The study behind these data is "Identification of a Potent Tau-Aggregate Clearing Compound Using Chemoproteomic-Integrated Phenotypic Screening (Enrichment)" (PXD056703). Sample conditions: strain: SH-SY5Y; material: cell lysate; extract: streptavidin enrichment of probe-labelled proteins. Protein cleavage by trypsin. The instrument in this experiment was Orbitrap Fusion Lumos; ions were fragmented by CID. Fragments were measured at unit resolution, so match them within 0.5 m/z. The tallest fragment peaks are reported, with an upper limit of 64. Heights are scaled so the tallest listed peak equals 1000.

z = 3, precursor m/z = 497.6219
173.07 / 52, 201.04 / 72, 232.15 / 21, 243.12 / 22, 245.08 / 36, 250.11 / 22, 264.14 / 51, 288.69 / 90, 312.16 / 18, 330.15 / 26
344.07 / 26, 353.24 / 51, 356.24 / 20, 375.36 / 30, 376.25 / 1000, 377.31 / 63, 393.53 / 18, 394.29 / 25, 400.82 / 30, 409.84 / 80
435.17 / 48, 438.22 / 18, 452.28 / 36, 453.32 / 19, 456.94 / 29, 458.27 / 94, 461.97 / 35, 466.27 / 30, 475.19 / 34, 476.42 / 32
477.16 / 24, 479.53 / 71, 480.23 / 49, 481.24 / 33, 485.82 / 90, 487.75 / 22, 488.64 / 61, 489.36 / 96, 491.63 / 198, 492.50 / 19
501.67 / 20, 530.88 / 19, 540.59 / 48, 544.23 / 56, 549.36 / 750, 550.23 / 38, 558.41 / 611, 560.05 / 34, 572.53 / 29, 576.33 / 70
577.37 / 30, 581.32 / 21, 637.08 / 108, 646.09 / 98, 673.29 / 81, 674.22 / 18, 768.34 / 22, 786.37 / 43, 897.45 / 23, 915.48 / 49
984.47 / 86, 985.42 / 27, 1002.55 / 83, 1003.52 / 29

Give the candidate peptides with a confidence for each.
SLETEILESLK[+229.1629] (very strong, 99%)

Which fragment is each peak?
[(173.07, "a2+"), (201.04, "b2+"), (288.69, "y3++"), (330.15, "b3+"), (353.24, "y4++"), (376.25, "y1+"), (377.31, "y1+ isotope"), (409.84, "y5++"), (458.27, "b8++"), (466.27, "y6++"), (489.36, "y2+"), (491.63, "p-H2O+++"), (549.36, "b10-H2O++"), (558.41, "b10++"), (576.33, "y3+"), (577.37, "y3+ isotope"), (581.32, "y8++"), (637.08, "y9-H2O++"), (646.09, "y9++"), (673.29, "b6+"), (674.22, "b6+ isotope"), (768.34, "b7-H2O+"), (786.37, "b7+"), (897.45, "b8-H2O+"), (915.48, "b8+"), (984.47, "b9-H2O+"), (985.42, "b9-H2O+ isotope"), (1002.55, "b9+"), (1003.52, "b9+ isotope")]